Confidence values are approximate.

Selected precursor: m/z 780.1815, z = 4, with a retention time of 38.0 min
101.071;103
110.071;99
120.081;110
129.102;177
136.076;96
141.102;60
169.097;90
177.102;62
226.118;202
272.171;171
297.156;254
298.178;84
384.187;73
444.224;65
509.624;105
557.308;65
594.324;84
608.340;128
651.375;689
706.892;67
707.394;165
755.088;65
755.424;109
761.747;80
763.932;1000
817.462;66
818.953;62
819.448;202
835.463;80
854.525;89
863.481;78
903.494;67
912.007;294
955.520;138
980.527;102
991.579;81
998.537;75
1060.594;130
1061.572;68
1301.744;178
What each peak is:
854.525 → y8
991.579 → y9 +H
1301.744 → y13
651.375 → y13(2+)
763.932 → y15(2+) +PQ
509.624 → y15(3+)
863.481 → y17(2+) +AQ
912.007 → y18(2+) +P
608.340 → y18(3+)
955.520 → y19(2+) +S
1060.594 → y21(2+) +PL
707.394 → y21(3+)
761.747 → y22(3+) +Y
835.463 → b8
998.537 → b9 +Y
129.102 → y1-18
298.178 → y3-17
706.892 → y14-17(2+)
755.424 → y15-17(2+)
819.448 → y16-17(2+)
903.494 → y18-17(2+)
444.224 → b5-18
557.308 → b6-18
817.462 → b8-18
980.527 → b9-18
177.102 → a2
141.102 → internal PA-28
169.097 → internal PA
226.118 → internal QP
297.156 → internal PAQ
384.187 → internal SPAQ
594.324 → internal PLSPAQ
101.071 → immonium Q
110.071 → immonium H
120.081 → immonium F
136.076 → immonium Y
Match: GFGTVLFLYPLSPAQPQPAAAHAQALRPAK - 0.90
Elemental formula: C146H225N39O37; Precursor error: +1.5 ppm; Taxon: Akkermansia muciniphila; Neutral mass: 3116.697 Da

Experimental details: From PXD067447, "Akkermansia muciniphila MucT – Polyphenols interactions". Sample species: Akkermansia muciniphila ATCC BAA-835. Sample conditions: strain: MucT (ATCC BAA-835); material: cells; medium: basal medium; treatment: vehicle control; time: 21 h. Cleaved with trypsin. MS instrument: Orbitrap Exploris 480 | fragmentation: HCD.